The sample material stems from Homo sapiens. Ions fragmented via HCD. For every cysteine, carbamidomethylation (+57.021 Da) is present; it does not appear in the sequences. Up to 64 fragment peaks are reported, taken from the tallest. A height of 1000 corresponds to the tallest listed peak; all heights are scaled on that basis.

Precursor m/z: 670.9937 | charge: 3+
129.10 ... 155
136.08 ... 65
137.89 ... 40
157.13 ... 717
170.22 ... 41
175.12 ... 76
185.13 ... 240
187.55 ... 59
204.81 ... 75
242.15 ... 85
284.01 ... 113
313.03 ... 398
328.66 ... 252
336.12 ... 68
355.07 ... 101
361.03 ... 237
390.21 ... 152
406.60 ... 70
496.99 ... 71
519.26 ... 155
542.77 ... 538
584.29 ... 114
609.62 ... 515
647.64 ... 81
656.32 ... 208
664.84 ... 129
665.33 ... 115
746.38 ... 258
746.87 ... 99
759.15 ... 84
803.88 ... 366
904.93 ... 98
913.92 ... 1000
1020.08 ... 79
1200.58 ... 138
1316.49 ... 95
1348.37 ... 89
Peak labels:
913.92 → y(15)(2+)
157.13 → a(2)
609.62 → y(15)(3+)
803.88 → y(13)(2+)
746.38 → y(12)(2+)
328.66 → y(5)(2+)
185.13 → b(2)
656.32 → y(5)
519.26 → y(4)
390.21 → y(3)
1200.58 → y(10)
664.84 → y(11)(2+)
665.33 → parent-NH3(3+)
746.87 → b(13)(2+)
904.93 → y(15)-H2O(2+)
242.15 → b(3)
175.12 → y(1)
336.12 → internal GYD
136.08 → immonium Y
Proposed peptide: ALGYDYKGETEKHESQR (near certain, 99%)
PTMs: none; Calculated mass: 2009.9443 Da; Cleavages seen: 10 of 16; Precursor neutral mass: 2009.959 Da; Residues whose order the peaks leave open: A1-L2, G8-K12, S15-Q16